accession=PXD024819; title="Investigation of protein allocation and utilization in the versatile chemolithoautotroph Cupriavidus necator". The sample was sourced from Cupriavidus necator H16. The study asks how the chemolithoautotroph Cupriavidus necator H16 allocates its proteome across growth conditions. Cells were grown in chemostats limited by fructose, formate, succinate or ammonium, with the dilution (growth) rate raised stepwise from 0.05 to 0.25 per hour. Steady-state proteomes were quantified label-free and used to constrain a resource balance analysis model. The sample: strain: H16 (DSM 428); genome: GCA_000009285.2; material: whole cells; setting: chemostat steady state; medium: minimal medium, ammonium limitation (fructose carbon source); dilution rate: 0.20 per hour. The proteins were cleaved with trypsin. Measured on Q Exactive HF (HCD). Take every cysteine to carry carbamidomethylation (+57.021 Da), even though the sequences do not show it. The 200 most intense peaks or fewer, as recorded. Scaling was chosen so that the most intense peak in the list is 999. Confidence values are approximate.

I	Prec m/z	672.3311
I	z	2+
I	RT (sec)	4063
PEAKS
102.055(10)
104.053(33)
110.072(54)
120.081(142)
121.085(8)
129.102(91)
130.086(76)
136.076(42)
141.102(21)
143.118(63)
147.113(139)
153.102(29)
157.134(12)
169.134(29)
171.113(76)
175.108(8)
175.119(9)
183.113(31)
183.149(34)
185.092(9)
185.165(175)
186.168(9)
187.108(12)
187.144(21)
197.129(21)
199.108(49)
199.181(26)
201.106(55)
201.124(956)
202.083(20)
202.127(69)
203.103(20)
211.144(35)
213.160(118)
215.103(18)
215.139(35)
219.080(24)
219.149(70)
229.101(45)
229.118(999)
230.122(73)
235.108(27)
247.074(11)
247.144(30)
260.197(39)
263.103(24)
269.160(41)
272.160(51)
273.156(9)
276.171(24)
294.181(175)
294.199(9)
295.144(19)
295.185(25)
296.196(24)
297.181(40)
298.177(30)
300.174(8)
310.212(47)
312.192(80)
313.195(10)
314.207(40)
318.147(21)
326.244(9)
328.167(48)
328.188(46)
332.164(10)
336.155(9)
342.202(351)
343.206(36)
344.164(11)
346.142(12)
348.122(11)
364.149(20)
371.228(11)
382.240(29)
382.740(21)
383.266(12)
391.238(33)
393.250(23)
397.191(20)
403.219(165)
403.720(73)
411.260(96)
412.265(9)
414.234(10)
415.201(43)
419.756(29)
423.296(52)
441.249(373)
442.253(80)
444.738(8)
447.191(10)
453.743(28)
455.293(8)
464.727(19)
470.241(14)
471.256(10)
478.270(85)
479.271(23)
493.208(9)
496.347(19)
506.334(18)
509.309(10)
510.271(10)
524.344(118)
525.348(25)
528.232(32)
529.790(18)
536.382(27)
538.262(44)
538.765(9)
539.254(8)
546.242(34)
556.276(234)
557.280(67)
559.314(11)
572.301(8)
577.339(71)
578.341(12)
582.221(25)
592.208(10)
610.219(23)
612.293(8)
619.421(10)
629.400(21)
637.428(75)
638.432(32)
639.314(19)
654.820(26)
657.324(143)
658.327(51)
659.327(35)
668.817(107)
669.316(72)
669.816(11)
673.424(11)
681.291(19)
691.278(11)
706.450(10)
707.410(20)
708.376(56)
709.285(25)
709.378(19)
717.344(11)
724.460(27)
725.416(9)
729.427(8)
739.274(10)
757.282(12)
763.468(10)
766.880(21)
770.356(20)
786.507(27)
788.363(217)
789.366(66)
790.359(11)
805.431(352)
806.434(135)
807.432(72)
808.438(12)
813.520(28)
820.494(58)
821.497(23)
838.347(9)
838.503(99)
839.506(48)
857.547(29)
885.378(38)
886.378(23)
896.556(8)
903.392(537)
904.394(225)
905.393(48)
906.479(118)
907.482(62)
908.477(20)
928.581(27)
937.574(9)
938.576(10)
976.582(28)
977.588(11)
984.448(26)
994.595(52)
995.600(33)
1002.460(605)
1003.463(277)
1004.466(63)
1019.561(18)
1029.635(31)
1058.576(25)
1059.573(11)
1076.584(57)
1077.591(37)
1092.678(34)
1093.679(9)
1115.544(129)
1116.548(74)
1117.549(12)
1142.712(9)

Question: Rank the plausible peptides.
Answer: DLIVDMTN[Deamidated]FFK
Confidence: 99%

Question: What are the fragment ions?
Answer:
104.053 M immonium
120.081 F immonium
121.085 F immonium iso1
129.102 y1-H2O+
130.086 y1-NH3+
147.113 y1+
185.165 internal-IV-CO
186.168 internal-IV-CO iso1
187.108 internal-VD-CO
201.124 a2+
202.127 a2+ iso1
213.160 internal-IV
215.103 internal-VD
219.080 internal-DM-CO
229.118 b2+
230.122 b2+ iso1
235.108 internal-N[Deamidated]F-CO
247.074 internal-DM
263.103 internal-N[Deamidated]F
276.171 y2-H2O+
294.181 y2+
295.144 internal-FF
295.185 y2+ iso1
314.207 a3+
326.244 internal-LIV
328.188 internal-IVD
342.202 b3+
343.206 b3+ iso1
346.142 internal-VDM
348.122 internal-DMT
364.149 internal-TN[Deamidated]F
441.249 y3+
442.253 y3+ iso1
447.191 internal-VDMT
539.254 y4-NH3+
556.276 y4+
557.280 y4+ iso1
639.314 y5-H2O+
657.324 y5+
658.327 y5+ iso1
659.327 y5+ iso2
770.356 y6-H2O+
788.363 y6+
789.366 y6+ iso1
885.378 y7-H2O+
886.378 y7-H2O+ iso1
903.392 y7+
904.394 y7+ iso1
905.393 y7+ iso2
984.448 y8-H2O+
1002.460 y8+
1003.463 y8+ iso1
1004.466 y8+ iso2
1115.544 y9+
1116.548 y9+ iso1
1117.549 y9+ iso2

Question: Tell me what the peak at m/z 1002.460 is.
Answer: m/z 1002.460 corresponds to y8+, i.e. the last 8 residues (VDMTNFFK), charge 1+.

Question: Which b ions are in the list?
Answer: b2 and b3.

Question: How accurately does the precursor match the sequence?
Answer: Error -0.2 ppm vs. calculated m/z 672.3312.